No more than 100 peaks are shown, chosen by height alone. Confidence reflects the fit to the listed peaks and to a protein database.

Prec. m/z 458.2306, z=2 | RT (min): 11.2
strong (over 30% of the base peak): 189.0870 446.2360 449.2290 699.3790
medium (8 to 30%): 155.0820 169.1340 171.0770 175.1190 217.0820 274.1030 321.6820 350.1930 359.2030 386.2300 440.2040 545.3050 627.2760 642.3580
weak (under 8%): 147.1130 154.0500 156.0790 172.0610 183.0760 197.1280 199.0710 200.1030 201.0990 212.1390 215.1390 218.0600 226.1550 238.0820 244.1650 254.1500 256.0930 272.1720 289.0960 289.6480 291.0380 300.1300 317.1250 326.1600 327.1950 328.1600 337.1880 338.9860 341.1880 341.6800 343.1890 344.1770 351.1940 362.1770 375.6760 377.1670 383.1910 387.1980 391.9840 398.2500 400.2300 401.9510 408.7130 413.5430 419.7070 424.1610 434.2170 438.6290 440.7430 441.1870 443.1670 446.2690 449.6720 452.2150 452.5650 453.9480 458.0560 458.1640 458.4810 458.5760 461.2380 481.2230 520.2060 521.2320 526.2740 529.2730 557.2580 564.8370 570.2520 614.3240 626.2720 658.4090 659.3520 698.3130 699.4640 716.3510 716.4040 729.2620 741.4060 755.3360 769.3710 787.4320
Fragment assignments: 699.3790: y7 | 446.2360: y4 | 189.0870: a2 | 449.2290: p-H2O^2+ | 217.0820: b2 | 350.1930: y7^2+ | 545.3050: y5 | 321.6820: y6^2+ | 155.0820: int GP | 642.3580: y6 | 359.2030: y3 | 175.1190: y1 | 274.1030: b3 | 169.1340: int PV-CO | 272.1720: y2 | 254.1500: int GPV | 557.2580: b6 | 383.1910: int EGPV | 452.2150: b5-H2O | 626.2720: b7-H2O | 197.1280: int PV | 199.0710: b2-H2O | 341.6800: y7-NH3^2+ | 256.0930: b3-H2O
Putative peptide: SEGPVSSPR
Confidence: 99%
Modified residues: none | Elemental formula: C37H62N12O15 | Calculated monoisotopic mass: 914.4458 Da | Precursor mass error: +1.0 ppm | Bonds covered: 7 of 8 | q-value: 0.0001 | Protein match: Uncharacterized protein (TGME49_313270, S8G2W7) | Protein positions: 2075-2083 | Taxon: Toxoplasma gondii

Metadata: The material is from Toxoplasma gondii ME49. Protease for the digest: trypsin.